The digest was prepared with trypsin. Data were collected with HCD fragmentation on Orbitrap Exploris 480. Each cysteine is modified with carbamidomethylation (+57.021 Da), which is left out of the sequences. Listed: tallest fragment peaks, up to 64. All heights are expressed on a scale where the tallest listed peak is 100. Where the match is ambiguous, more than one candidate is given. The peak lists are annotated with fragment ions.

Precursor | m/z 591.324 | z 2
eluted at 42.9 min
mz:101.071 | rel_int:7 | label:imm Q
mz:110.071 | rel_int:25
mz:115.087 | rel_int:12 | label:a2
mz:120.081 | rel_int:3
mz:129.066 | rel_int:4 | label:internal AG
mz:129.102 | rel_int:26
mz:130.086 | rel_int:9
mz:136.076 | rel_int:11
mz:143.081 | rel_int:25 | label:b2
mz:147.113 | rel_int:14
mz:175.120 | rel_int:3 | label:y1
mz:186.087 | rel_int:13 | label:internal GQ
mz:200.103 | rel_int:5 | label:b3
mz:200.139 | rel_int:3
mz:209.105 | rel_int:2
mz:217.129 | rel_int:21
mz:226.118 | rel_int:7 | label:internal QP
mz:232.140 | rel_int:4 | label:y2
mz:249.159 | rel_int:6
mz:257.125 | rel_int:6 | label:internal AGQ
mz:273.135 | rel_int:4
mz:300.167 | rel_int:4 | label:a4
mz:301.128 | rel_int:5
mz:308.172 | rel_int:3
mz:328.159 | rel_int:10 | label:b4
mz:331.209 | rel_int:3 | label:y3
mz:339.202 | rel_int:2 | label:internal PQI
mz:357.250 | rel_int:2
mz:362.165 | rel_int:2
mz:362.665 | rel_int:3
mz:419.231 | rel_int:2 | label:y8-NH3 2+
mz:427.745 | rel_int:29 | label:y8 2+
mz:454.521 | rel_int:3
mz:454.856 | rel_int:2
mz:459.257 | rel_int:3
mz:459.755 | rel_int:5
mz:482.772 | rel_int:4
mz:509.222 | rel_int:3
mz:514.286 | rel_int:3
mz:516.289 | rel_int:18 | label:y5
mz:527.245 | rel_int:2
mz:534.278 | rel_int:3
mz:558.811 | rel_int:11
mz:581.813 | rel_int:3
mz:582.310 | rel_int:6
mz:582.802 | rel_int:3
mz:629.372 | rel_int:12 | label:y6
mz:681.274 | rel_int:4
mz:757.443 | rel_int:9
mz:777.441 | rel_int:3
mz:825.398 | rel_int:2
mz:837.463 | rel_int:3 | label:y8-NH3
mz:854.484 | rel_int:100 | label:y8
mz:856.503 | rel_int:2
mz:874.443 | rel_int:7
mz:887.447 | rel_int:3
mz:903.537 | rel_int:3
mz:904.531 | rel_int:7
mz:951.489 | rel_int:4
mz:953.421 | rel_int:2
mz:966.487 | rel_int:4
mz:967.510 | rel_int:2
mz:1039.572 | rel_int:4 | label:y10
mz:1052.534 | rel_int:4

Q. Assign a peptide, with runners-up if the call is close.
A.
1. AAGQPQIGQVGR, probability 99%

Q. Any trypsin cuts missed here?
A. No missed cleavages.